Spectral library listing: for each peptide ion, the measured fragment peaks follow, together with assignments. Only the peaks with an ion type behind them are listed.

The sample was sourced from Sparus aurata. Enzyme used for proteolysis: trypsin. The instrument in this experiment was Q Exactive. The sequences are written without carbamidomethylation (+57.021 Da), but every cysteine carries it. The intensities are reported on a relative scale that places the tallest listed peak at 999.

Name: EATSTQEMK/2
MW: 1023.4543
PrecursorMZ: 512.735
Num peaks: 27
74.061 999 immonium T
84.045 337 immonium E-H2O
84.082 330 immonium K-NH3
102.056 249 a1
104.054 102 immonium M
129.103 559 y1-H2O
130.087 253 y1-NH3
147.114 452 y1
161.092 212 int. TS-CO
171.077 341 int. TS-H2O
173.093 845 a2
183.077 460 b2-H2O
189.088 192 int. TS
201.088 300 b2
230.115 107 int. TQ
258.109 210 int. QE
278.154 622 y2
284.125 463 b3-H2O
359.158 134 int. TQE
389.187 284 y3-H2O
407.197 140 y3
446.190 102 int. STQE
518.230 279 y4-NH3
535.256 264 y4
636.304 618 y5
723.339 403 y6
824.382 185 y7
Certainty: 0.99